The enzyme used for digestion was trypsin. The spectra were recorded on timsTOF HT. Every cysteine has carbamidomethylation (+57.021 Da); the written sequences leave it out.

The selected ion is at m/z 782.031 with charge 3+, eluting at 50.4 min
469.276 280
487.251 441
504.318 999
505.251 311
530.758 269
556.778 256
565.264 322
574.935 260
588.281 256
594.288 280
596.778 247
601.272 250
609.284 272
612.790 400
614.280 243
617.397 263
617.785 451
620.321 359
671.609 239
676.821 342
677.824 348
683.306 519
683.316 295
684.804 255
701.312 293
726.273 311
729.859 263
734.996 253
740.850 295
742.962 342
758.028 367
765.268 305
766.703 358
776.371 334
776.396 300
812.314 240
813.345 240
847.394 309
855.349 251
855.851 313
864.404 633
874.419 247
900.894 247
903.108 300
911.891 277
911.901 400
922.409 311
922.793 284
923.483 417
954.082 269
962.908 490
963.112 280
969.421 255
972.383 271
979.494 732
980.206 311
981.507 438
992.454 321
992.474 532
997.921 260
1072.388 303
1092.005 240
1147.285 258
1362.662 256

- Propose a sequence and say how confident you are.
    KTQETEFQQNMDCSLPFLK (0.99)

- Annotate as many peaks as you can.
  [(487.25, "b_4"), (504.32, "y_4"), (612.79, "y_10²⁺"), (617.40, "y_5"), (617.79, "b_10²⁺"), (676.82, "y_11²⁺"), (683.31, "b_11²⁺"), (740.85, "y_12²⁺"), (776.37, "parent-NH3³⁺"), (812.31, "b_13-NH3²⁺"), (847.39, "b_7-NH3"), (855.35, "b_14-H2O²⁺"), (855.85, "b_14-NH3²⁺"), (864.40, "b_7"), (911.89, "b_15-H2O²⁺"), (969.42, "b_16²⁺"), (979.49, "y_8"), (992.47, "b_8")]

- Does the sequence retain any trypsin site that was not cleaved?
  Number missed: 1, directly after K1.

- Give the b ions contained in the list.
  b4, b7, b8, b10, b11 and b16.

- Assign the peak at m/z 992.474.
  The annotation at m/z 992.474 is b_8, which stands for the first 8 residues (KTQETEFQ), charge 1+.